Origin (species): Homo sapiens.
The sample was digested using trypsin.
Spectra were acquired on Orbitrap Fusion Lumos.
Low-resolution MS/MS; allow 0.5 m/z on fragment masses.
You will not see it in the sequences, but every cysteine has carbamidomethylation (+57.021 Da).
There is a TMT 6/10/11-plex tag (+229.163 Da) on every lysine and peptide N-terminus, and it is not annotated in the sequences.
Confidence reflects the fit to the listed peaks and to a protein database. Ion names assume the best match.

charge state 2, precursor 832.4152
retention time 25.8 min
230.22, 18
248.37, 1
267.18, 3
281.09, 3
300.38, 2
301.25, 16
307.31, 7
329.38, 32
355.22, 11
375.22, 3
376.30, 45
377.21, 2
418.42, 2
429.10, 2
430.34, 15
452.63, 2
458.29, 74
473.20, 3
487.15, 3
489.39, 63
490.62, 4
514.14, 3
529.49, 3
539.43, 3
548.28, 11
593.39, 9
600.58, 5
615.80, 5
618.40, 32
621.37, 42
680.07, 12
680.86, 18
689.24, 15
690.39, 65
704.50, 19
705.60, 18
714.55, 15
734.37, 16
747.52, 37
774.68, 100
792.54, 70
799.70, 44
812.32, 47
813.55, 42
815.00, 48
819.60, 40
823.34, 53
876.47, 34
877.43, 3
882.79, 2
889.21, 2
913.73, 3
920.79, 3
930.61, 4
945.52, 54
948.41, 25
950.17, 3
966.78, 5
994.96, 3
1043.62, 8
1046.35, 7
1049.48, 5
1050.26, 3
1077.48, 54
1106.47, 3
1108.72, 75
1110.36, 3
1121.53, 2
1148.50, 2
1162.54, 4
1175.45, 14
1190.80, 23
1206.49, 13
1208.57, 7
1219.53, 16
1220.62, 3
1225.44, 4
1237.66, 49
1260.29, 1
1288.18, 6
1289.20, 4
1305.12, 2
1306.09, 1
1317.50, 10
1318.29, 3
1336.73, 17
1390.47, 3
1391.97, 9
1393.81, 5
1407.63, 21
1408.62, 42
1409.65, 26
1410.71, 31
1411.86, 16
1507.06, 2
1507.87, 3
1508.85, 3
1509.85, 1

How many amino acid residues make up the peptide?
The peptide has 9 residues.

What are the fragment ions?
- 301.25: a1
- 329.38: b1
- 376.30: y1
- 377.21: y1 M+1
- 430.34: a2
- 458.29: b2
- 489.39: y2
- 593.39: a3
- 618.40: y3
- 621.37: b3
- 690.39: b4-H3PO4
- 747.52: y4
- 823.34: precursor-H2O^2
- 876.47: y5
- 877.43: y5 M+1
- 945.52: y6-H3PO4
- 948.41: b6-H3PO4
- 1043.62: y6
- 1046.35: b6
- 1077.48: b7-H3PO4
- 1108.72: y7-H3PO4
- 1175.45: b7
- 1206.49: y7
- 1237.66: y8-H3PO4

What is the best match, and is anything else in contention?
- VEYS[Phospho]EEELK, probability 99%